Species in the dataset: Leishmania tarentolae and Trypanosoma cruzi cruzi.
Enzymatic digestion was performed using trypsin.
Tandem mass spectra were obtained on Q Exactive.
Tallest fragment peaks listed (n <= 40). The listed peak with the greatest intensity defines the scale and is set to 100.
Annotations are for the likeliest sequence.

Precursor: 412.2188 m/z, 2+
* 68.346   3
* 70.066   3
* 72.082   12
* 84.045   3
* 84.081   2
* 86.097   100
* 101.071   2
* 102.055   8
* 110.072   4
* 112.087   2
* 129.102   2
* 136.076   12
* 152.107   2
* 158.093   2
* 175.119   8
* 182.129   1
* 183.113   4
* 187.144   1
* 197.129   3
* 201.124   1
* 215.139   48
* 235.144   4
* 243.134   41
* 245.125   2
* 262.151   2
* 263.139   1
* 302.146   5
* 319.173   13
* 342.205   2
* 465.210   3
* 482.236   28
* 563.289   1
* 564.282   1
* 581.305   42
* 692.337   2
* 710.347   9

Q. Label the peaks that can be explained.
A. 72.082 [imm(V)], 84.045 [imm(E-H2O)], 86.097 [imm(L/I)], 102.055 [imm(E)], 112.087 [imm(R-NH3)], 136.076 [imm(Y)], 158.093 [y(1)-NH3], 175.119 [y(1)], 215.139 [a(2)], 235.144 [VY-CO internal], 243.134 [b(2)], 245.125 [y(2)-NH3], 262.151 [y(2)], 263.139 [VY internal], 302.146 [y(3)-NH3], 319.173 [y(3)], 342.205 [b(3)], 465.210 [y(4)-NH3], 482.236 [y(4)], 563.289 [y(5)-H2O], 564.282 [y(5)-NH3], 581.305 [y(5)], 692.337 [y(6)-H2O], 710.347 [y(6)]

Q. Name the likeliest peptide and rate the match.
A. LEVYGSR
Confidence: 0.99

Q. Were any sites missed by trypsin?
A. None.

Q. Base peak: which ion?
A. The ion observed at m/z 86.097 is imm(L/I). It represents the immonium ion of leucine or isoleucine.

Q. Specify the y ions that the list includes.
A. y1, y2, y3, y4, y5 and y6.